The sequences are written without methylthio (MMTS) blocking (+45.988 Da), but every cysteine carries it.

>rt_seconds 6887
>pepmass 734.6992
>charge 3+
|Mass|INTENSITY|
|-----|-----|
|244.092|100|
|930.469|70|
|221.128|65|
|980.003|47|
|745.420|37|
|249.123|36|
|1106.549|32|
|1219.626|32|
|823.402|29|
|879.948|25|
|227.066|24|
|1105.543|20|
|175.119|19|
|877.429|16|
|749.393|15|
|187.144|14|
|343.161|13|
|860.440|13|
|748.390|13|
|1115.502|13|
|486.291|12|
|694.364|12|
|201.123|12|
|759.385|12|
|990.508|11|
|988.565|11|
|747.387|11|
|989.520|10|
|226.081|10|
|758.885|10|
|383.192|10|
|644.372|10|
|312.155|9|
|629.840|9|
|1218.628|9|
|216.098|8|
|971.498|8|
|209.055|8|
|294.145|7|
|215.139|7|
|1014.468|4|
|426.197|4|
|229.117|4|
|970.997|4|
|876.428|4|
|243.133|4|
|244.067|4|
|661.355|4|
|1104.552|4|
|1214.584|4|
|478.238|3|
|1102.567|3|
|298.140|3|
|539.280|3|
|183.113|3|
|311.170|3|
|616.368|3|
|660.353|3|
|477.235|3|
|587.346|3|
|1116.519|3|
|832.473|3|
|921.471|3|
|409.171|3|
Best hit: DQVTLEEERLEDTGGIIER, probability 99%
Formula: C91H152N26O37; Theoretical neutral mass: 2201.0812 Da; Error: -2.4 ppm; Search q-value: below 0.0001; Protein's organism: Saccharomyces cerevisiae; Precursor neutral mass: 2201.076 Da
Peaks accounted for: 244.09 is b2, 930.47 is y16²⁺, 980.00 is y17²⁺, 745.42 is y7, 823.40 is y14²⁺, 879.95 is y15²⁺, 227.07 is b2-NH3, 175.12 is y1, 187.14 is int TL-CO, 343.16 is b3, 860.44 is y8, 694.36 is y12²⁺, 201.12 is int VT, 759.39 is y13²⁺ isotope, 226.08 is b2-H2O, 758.89 is y13²⁺, 644.37 is y6, 629.84 is y11²⁺, 216.10 is a2, 971.50 is y17-H2O²⁺ isotope, 215.14 is int TL, 426.20 is b4-H2O, 971.00 is y17-H2O²⁺, 243.13 is int LE, 1102.57 is y10, 539.28 is b5-H2O, 183.11 is int VT-H2O, 587.35 is y5, 921.47 is y16-H2O²⁺

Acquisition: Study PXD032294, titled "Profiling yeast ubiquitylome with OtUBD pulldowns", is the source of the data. The biological source of the sample is Saccharomyces cerevisiae. Experimental condition: material: whole cell lysate, affinity pulldown eluate; medium: YPD; time: mid-exponential phase. Proteins were subjected to digestion with trypsin. Instrument = Q Exactive.